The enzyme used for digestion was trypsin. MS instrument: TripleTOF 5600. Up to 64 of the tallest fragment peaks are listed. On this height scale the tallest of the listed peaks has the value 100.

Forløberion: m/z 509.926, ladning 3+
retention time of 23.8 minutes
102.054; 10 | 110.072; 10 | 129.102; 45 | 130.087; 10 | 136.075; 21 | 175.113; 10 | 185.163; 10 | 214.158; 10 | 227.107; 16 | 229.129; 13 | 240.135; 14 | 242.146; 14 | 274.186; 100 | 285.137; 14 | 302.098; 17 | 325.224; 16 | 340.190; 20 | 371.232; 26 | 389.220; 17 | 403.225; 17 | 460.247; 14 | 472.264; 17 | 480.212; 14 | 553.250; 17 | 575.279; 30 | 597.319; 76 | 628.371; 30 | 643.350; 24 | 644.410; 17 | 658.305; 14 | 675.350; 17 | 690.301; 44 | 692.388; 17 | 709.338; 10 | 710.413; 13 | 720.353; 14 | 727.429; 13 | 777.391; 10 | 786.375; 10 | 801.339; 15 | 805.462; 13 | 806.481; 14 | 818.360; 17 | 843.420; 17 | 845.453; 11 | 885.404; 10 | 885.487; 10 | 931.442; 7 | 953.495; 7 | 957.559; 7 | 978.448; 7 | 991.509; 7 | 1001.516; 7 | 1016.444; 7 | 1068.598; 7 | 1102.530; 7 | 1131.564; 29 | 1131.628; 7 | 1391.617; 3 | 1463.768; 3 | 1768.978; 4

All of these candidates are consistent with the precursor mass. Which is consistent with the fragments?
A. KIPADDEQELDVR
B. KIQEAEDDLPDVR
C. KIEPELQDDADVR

Candidate C.

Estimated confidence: very strong
Fragment matches:
- Imm-E, 102.054
- y2+, 274.186
- internal-DDA, 302.098
- b3+, 371.232
- y3+, 389.220
- y4+, 460.247
- y5+, 575.279
- b5+, 597.319
- y6+, 690.301
- b6-H2O+, 692.388
- b6+, 710.413
- y7-NH3+, 801.339
- y7+, 818.360
- y8+, 931.442
- b8+, 953.495